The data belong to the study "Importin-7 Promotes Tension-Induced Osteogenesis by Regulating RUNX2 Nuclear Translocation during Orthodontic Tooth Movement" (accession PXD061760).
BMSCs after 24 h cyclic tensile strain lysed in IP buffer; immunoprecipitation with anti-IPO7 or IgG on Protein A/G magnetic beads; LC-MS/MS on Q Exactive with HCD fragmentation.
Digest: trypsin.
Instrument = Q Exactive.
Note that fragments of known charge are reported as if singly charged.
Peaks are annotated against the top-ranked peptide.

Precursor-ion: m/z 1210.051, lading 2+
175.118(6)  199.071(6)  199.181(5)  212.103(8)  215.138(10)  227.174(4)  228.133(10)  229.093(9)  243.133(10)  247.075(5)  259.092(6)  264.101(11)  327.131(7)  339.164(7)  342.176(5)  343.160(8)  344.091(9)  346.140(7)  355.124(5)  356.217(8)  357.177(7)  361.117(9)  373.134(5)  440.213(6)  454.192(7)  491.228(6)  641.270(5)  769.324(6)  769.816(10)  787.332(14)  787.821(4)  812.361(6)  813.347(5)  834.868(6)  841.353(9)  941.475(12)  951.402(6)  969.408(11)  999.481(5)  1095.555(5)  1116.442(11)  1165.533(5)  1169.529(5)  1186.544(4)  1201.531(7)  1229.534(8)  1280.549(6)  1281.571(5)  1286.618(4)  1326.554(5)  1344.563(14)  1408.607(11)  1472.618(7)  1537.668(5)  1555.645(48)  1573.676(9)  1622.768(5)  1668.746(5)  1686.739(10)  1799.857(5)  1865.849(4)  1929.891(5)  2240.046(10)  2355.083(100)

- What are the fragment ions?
  y2 (264.101), y4 (491.228), b2 (259.092), b3 (373.134), b7 (841.353), b8 (969.408), b9 (1116.442), b10 (1229.534), b11 (1344.563), b12 (1472.618), b13 (1573.676), b13++ (787.332), b14 (1686.739), b15 (1799.857), y2-NH3 (247.075), y3-NH3 (361.117), y11-NH3 (1286.618), b3-H2O (355.124), b8-H2O (951.402), b10-CH4SO (1165.533), b11-CH4SO (1280.549), b11-H2O (1326.554), b12-CH4SO (1408.607), b13-H2O (1555.645), b14-H2O (1668.746), b14-H2O++ (834.868), precursor-NH3++ (1201.531), ENL-H2O internal (339.164), LNN internal (342.176), LLE internal (356.217), ENL internal (357.177)

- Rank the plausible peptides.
  EENLSMHQM[Oxidation]LDQTLLELNNM (very strong)

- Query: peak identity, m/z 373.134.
  Peak at m/z 373.134, assigned b3: the first 3 residues (EEN), charge 1+.

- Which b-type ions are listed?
  b2, b3, b7, b8, b9, b10, b11, b12, b13, b14 and b15.